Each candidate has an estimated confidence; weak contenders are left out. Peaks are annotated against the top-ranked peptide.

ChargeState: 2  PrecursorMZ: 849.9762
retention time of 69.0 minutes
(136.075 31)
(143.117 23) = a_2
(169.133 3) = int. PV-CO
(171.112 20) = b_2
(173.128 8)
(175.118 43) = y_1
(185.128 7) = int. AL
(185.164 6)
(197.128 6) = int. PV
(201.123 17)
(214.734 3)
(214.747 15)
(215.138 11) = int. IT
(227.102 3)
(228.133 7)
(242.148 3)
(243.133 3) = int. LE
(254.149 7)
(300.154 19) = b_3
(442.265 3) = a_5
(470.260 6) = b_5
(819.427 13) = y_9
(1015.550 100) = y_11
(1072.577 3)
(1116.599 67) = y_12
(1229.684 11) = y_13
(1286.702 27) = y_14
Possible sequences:
1. GLELGITPVSSGTGAALR | probable
Chemical formula: C73H127N21O25
Monoisotopic mass: 1697.9312 Da
Intensity explained: 78%
Cleavages seen: 8 of 17
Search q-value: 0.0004
Order not shown by the fragments: G1-L2, P8-V9, S10-L17

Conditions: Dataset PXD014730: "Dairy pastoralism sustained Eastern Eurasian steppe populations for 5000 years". Experimental condition: organism: Homo sapiens (ancient); material: dental calculus; extract: demineralized, SP3 protein extraction. The digestion used trypsin. Instrument = Q Exactive.